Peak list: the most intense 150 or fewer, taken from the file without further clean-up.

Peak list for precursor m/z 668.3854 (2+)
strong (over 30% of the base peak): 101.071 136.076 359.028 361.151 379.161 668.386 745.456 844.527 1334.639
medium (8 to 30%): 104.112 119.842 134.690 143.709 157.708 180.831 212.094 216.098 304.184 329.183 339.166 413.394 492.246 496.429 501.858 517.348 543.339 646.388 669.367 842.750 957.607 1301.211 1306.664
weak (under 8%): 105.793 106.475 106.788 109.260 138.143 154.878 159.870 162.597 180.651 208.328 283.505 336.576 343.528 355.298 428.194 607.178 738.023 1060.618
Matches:
1. YSQLVVETIRK | near certain
Chemical formula: C60H102N16O18
Calculated monoisotopic mass: 1334.7558 Da
Precursor error: +0.3 ppm
Source protein: H1.10 linker histone (H1f10, A0A991ENW0)
Residues: 98-108
Peaks accounted for:
mz,ion
101.071,Q immonium
136.076,Y immonium
216.098,int. SQ
329.183,int. SQL
361.151,b3-H2O
379.161,b3
492.246,b4
517.348,y4
543.339,y9++
646.388,y5
668.386,prec++
745.456,y6
844.527,y7
957.607,y8

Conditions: The specimen is from Mus musculus. Digestion protease: trypsin. Acquired on Q Exactive HF. Charge deconvolution was applied to those fragments whose charge was readable.